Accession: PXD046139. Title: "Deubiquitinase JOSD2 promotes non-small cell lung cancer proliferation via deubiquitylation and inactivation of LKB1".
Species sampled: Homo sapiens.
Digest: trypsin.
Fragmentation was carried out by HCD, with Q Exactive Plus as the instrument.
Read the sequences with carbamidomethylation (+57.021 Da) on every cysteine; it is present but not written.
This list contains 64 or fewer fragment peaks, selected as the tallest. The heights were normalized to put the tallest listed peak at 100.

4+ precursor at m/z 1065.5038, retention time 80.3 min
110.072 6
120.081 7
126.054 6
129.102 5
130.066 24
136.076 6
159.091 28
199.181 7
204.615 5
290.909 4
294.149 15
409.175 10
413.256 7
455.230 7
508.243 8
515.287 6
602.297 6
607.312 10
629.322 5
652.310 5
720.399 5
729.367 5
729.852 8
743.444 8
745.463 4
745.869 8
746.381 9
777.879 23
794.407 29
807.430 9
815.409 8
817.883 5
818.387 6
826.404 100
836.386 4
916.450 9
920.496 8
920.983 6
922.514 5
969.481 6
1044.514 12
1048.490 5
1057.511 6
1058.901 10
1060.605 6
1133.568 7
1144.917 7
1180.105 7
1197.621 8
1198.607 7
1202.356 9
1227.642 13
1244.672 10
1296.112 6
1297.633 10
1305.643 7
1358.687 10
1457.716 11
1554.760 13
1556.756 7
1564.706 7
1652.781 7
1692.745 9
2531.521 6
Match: LLWSEWTGASLAYYCHPPTSWTPPPYFNESIVVDM[Oxidation]K
Probability correct: 90%
Other contenders: none in contention
Calculated mass: 4257.9856 Da; Mass error: +0.1 ppm; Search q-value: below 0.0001; Protein match: Guanine nucleotide-binding protein-like 3 (GNL3, Q9BVP2); Residues: 389-424; Precursor neutral mass: 4257.986 Da
Peak assignments:
- H immonium, 110.072
- F immonium, 120.081
- y(1)-18, 129.102
- Y immonium, 136.076
- W immonium, 159.091
- a(2), 199.181
- y(2), 294.149
- y(3), 409.175
- b(3), 413.256
- int. PPPY, 455.230
- y(4), 508.243
- int. PPPYF, 602.297
- y(5), 607.312
- b(5), 629.322
- y(6), 720.399
- y(13)^2, 777.879
- y(14)-64^2, 794.407
- y(7), 807.430
- b(6), 815.409
- y(14)-17^2, 817.883
- y(14)-17^2 M+1, 818.387
- y(14)^2, 826.404
- b(7), 916.450
- b(9), 1044.514
- y(12), 1457.716
- y(13), 1554.760
- y(26)^2, 1564.706